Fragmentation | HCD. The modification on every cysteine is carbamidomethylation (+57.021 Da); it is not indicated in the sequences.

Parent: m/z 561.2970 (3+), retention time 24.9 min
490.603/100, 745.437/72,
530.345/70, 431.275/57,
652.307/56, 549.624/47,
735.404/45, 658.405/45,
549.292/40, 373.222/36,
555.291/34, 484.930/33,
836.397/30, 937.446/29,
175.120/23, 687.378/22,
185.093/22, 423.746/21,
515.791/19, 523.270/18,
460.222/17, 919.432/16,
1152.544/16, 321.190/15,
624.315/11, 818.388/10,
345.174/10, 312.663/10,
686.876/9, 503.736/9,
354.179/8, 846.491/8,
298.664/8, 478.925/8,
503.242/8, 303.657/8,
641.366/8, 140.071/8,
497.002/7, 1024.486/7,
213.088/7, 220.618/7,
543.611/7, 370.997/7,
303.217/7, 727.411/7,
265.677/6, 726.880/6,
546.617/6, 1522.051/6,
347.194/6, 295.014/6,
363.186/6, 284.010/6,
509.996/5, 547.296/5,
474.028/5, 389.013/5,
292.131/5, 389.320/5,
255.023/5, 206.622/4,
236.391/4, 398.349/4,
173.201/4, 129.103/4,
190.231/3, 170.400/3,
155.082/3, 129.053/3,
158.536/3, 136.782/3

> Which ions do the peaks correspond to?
{"175.12": "y1 +R", "303.22": "y2 +K", "431.28": "y3 +Q", "530.35": "y4 +V", "265.68": "y4^2", "658.41": "y5 +Q", "745.44": "y6 +S", "373.22": "y6^2", "846.49": "y7 +T", "423.75": "y7^2", "515.79": "y9^2 +PS", "686.88": "y12^2 +GRE", "735.40": "y13^2 +P", "490.60": "y13^3", "213.09": "b2 +(-17.03)-QT", "523.27": "b5 +PGR", "652.31": "b6 +E", "836.40": "b8 +PS", "937.45": "b9 +T", "1024.49": "b10 +S", "1152.54": "b11 +Q", "321.19": "y5-NH3^2", "726.88": "y13-NH3^2", "292.13": "b3-H2O", "818.39": "b8-H2O", "919.43": "b9-H2O", "460.22": "b9-H2O^2", "503.74": "b10-H2O^2", "185.09": "a2", "624.32": "a6", "555.29": "p-H2O^3", "155.08": "int. PG"}

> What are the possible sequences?
(-17.03)-QTPGREPSTSQVQKR - 0.99